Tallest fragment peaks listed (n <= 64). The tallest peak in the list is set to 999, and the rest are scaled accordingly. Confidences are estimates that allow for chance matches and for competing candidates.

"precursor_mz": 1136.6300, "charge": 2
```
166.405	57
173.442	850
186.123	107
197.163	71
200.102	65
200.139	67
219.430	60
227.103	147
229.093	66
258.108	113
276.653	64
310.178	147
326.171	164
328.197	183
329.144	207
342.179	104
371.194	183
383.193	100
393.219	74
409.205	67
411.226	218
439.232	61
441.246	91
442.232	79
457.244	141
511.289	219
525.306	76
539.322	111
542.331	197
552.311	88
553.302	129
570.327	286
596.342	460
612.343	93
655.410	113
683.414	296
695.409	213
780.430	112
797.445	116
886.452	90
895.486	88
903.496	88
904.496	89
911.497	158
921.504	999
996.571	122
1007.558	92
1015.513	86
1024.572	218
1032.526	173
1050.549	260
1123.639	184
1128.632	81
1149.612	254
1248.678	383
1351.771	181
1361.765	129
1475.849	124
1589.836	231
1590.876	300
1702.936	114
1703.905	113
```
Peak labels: 310.178 = y2; 411.226 = y3; 539.322 = y4; 596.342 = y5; 695.409 = y6; 921.504 = y8; 1050.549 = y9; 1149.612 = y10; 1248.678 = y11; 1361.765 = y12; 1589.836 = y14; 1702.936 = y15; 200.139 = b2; 328.197 = b3; 457.244 = b4; 570.327 = b5; 683.414 = b6; 797.445 = b7; 911.497 = b8; 1024.572 = b9; 1123.639 = b10; 1351.771 = b12; 393.219 = y3-H2O; 903.496 = y8-H2O; 1032.526 = y9-H2O; 439.232 = b4-H2O; 552.311 = b5-H2O; 553.302 = b5-NH3; 780.430 = b7-NH3; 1007.558 = b9-NH3; 542.331 = a5; 655.410 = a6; 186.123 = internal-GK; 200.102 = internal-AQ; 227.103 = internal-EP; 229.093 = internal-NN; 258.108 = internal-QE; 326.171 = internal-VEP; 329.144 = internal-AQE; 342.179 = internal-INN; 371.194 = internal-QEL; 383.193 = internal-PEVG; 441.246 = internal-NNIV; 442.232 = internal-AQEL; 511.289 = internal-PEVGK; 904.496 = y8-H2O M+1
Rank 1: KAQELINNIVVEPEVGKTYK
Chance of being right: 99%
Modified residues: none
Precursor mass error: -0.9 ppm
Taxon: Clostridioides difficile
Measured neutral mass: 2271.245 Da
Residues the ladder does not order: K1-A2, P13-E14, Y19-K20

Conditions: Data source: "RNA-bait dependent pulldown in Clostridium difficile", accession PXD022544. The sample material stems from Clostridioides difficile 630. Sample conditions: strain: 630; material: cell lysate; extract: RNA-bait pull-down eluate (streptavidin beads). The sample was digested using trypsin. The peptide ions were fragmented by HCD; the mass spectrometer was Orbitrap Fusion.